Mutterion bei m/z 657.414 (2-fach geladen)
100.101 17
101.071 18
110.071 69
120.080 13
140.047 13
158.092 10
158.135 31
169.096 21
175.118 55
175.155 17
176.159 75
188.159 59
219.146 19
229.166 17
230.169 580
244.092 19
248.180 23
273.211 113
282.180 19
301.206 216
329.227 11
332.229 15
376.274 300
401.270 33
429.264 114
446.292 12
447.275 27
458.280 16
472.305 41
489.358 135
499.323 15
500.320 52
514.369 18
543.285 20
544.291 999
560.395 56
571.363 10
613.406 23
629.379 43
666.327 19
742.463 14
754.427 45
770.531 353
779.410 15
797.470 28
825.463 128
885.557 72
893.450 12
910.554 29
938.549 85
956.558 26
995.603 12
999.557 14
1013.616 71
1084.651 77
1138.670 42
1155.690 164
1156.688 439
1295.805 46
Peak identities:
y1	376.274
y2	489.358
y3	560.395
y4++	329.227
y5	770.531
y6	885.557
y7	1013.616
b1	301.206
b2	429.264
b3	544.291
b5	754.427
b6	825.463
b7	938.549
y7-H2O	995.603
a1	273.211
a2	401.270
a6	797.470
a7	910.554
int PA	169.096
int QD	244.092
int LPA	282.180
immonium Q	101.071
intact tag	230.169
Candidate: (tmt)-AQDLPALK(tmt) (99%)
Monoisotopic mass: 1312.8120 Da | Share of listed intensity explained: 69% | Bond coverage: 7 of 7 | Observed mass: 1312.813 Da

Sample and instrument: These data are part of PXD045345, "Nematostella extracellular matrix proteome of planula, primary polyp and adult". Biological source: Nematostella vectensis. Recorded for this sample: material: decellularized mesoglea (extracellular matrix). The digesting enzyme was trypsin. The instrument used was Q Exactive.